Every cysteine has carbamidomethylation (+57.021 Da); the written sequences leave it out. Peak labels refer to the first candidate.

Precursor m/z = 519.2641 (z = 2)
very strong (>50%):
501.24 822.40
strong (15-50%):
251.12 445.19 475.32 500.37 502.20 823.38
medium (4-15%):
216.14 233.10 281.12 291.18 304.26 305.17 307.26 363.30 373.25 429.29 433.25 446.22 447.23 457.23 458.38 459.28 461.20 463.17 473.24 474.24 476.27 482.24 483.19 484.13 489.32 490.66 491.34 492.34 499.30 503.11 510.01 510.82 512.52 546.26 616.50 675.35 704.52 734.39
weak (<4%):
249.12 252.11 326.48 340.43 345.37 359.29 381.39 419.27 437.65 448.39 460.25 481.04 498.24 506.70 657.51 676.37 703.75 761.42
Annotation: 216.14 -> b2 | 304.26 -> y2 | 363.30 -> b3 | 433.25 -> y3 | 475.32 -> b4-NH3 | 476.27 -> b4-NH3 isotope | 546.26 -> y4 | 675.35 -> y5 | 676.37 -> y5 isotope | 734.39 -> b6 | 822.40 -> y6 | 823.38 -> y6 isotope
Call: SKFELEER, secure
Molecular formula: C45H72N12O16
Calculated monoisotopic mass: 1036.5189 Da
Precursor mass error: -5.1 ppm
Cleavages seen: 5 of 7
Protein: C4-type zinc ribbon domain-containing protein (BB_0713, O51655)
Protein positions: 17-24
Taxon: Borreliella burgdorferi
Neutral mass: 1036.514 Da
Order taken from the database: S1-K2, E7-R8

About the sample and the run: The sample was taken from Borreliella burgdorferi. Recorded for this sample: run type: fraction series; strain: B31-5A4; material: cell lysate; medium: BSK-II medium; extract: glycerol gradient 10-40% fraction; fraction: fraction 5. The proteins were cleaved with trypsin. Instrument: LTQ Orbitrap Velos, CID. Fragment tolerance: 0.5 m/z.